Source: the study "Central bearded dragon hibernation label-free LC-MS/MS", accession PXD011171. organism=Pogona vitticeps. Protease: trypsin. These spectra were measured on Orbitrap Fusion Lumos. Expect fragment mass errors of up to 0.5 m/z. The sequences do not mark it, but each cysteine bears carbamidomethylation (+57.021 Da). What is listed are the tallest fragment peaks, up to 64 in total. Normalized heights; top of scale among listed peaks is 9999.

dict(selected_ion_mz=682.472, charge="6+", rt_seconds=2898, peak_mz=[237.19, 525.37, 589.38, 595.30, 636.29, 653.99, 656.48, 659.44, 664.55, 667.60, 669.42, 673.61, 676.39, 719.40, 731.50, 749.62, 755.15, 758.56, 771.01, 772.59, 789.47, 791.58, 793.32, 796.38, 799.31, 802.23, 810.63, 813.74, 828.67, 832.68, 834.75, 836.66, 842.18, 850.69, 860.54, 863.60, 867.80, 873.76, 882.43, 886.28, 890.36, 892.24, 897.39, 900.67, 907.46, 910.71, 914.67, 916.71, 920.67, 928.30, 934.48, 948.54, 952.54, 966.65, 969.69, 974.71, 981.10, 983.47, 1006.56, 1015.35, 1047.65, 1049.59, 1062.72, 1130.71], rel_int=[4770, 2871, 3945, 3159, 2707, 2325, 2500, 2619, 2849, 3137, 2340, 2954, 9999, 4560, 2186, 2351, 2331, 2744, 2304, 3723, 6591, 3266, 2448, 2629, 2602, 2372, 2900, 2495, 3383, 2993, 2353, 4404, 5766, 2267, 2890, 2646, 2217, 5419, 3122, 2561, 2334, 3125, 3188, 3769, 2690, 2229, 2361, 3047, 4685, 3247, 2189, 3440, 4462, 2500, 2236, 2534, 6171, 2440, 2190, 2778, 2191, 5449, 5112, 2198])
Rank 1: TYLRGNYDSPRTEEYYSEYHNEDASPYLSHNYR
How sure: strong
Formula: C180H249N49O62; Calculated monoisotopic mass: 4088.7838 Da; Matched intensity: 23%; Bond coverage: 7 of 32; Species: Pogona vitticeps; Precursor neutral mass: 4088.788 Da; Residues whose order the peaks leave open: T1-D8, S9-E14, Y15-S25, H30-R33
Labelled peaks: 237.19 [a2] | 525.37 [y8++] | 589.38 [y4] | 676.39 [y5] | 789.47 [y6] | 842.18 [b14++] | 934.48 [y7-H2O] | 952.54 [y7] | 983.47 [b8] | 1049.59 [y8]